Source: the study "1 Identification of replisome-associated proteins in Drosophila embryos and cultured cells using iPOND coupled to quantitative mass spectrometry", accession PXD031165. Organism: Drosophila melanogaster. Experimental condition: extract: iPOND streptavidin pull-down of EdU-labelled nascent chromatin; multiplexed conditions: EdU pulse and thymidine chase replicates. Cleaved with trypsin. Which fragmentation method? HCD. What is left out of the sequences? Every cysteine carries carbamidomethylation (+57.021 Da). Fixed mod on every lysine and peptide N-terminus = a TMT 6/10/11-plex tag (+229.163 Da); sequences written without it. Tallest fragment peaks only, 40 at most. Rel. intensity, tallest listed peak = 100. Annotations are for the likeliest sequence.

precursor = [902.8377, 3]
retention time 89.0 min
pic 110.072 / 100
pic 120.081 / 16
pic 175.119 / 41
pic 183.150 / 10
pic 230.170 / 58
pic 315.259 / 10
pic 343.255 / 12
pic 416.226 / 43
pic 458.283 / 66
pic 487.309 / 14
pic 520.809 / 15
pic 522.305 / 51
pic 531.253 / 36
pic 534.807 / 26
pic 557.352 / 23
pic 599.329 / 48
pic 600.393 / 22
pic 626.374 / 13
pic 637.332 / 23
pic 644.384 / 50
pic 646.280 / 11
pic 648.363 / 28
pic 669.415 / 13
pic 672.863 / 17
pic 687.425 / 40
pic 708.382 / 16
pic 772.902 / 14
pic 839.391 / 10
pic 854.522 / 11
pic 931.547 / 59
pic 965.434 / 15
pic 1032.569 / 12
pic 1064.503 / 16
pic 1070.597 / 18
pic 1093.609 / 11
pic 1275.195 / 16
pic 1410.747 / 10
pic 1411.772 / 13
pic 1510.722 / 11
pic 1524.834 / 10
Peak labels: {"y1": 175.119, "y4": 522.305, "y5": 637.332, "y7": 839.391, "y9++": 648.363, "y10": 1410.747, "b1": 343.255, "b2": 458.283, "b3": 557.352, "b4": 644.384, "b6": 854.522, "b8": 1070.597, "b4-H2O": 626.374, "a1": 315.259, "F immonium": 120.081, "whole tag": 230.170}
Leading candidate: LDVSPISEIIDVKSDDTFVR (prob. 99%)
Mods: only the fixed ones; Mass error: +0.7 ppm; Explained intensity: 43%; Bonds covered: 12 of 19; Protein: LD07532p (wal, Q7KLW5); Observed mass: 2705.491 Da